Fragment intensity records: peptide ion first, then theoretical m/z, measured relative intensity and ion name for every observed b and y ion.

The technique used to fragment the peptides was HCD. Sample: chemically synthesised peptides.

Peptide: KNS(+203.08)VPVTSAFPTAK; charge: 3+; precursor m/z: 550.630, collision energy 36
147.113 12 y1
218.150 13 y2
243.145 17 b2
319.198 5 y3
416.250 90 y4
509.782 4 y10++
563.319 26 y5
632.325 2 b4
634.356 15 y6
721.388 19 y7
822.436 31 y8
921.504 4 y9
1018.557 100 y10
1117.625 4 y11

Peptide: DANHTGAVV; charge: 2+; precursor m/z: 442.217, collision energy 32
118.086 54 y1
217.155 11 y2
334.143 1 b7++
438.173 15 b4
539.221 17 b5
596.242 30 b6
667.279 100 b7
766.348 19 b8

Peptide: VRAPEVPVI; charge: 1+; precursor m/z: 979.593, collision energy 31
256.177 35 b2
327.214 43 b3
328.223 51 y3
427.292 6 y4
553.309 100 b5
652.378 42 b6
653.387 11 y6
724.424 10 y7
848.499 20 b8